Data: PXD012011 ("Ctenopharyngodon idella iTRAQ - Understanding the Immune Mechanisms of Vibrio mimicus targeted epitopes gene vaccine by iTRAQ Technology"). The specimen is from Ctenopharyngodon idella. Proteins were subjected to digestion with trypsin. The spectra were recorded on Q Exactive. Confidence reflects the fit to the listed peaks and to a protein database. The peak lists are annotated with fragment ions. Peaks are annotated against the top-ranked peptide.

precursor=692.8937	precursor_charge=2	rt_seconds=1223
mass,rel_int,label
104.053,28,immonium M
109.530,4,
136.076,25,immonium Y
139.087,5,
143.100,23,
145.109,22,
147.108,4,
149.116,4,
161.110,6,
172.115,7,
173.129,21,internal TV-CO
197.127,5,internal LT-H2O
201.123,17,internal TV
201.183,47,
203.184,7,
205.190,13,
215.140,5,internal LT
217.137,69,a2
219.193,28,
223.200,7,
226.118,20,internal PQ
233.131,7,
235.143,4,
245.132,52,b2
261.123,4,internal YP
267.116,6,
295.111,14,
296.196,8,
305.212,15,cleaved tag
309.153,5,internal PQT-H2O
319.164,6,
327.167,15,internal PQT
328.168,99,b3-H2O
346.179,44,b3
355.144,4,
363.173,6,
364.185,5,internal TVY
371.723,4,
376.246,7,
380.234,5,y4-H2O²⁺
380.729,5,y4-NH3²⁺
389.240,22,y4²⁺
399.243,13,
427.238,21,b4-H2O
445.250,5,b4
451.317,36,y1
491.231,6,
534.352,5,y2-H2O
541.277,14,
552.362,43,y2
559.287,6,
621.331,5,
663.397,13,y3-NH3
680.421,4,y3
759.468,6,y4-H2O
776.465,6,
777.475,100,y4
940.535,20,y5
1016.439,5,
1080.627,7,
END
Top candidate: MLTVYPQTK[iTRAQ8plex]
Assignment confidence: very high
Modified residues: an iTRAQ 8-plex tag on K9 | Intensity explained: 70% | Bond coverage: 7 of 8 | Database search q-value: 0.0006 | Protein: Hemoglobin subunit alpha (Q8JH84) | Position in protein: 33-41 | Taxon: Ctenopharyngodon idella | Observed mass: 1383.773 Da | Residues the ladder does not order: M1-L2